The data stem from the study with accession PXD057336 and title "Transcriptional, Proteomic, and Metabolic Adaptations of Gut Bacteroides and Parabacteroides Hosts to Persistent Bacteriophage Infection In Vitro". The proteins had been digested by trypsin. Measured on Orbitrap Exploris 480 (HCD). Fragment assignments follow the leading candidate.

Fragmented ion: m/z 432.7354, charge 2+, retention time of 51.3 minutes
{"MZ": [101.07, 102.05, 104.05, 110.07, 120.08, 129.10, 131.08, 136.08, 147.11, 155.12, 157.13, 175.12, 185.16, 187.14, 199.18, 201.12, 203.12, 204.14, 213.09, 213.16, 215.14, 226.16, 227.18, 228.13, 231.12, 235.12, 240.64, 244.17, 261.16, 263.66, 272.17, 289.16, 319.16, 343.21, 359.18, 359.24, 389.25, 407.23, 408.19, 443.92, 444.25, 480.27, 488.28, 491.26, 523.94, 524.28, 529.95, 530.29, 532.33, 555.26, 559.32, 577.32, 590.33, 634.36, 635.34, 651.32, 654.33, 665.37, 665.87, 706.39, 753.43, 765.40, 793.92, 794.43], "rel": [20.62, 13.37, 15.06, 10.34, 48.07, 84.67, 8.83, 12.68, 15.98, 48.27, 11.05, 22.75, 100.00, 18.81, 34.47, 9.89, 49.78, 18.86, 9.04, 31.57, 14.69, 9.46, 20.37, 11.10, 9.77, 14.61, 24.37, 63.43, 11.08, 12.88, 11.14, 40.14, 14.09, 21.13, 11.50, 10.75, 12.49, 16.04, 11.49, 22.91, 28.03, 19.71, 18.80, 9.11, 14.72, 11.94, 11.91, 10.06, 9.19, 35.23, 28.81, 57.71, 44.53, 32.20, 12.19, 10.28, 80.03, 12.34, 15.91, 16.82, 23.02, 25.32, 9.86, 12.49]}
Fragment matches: 147.11 y1, 244.17 y2, 407.23 y3, 634.36 y5, 765.40 y6, 231.12 b2, 129.10 y1-H2O, 226.16 y2-H2O, 203.12 a2, 104.05 immonium M, 136.08 immonium Y
Proposed sequence: VMNLYPK (confidence 95%)
Modifications: none | Error: -1.5 ppm | Intensity explained: 22% | Bonds covered: 5 of 6 | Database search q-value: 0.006 | Order not shown by the fragments: N3-L4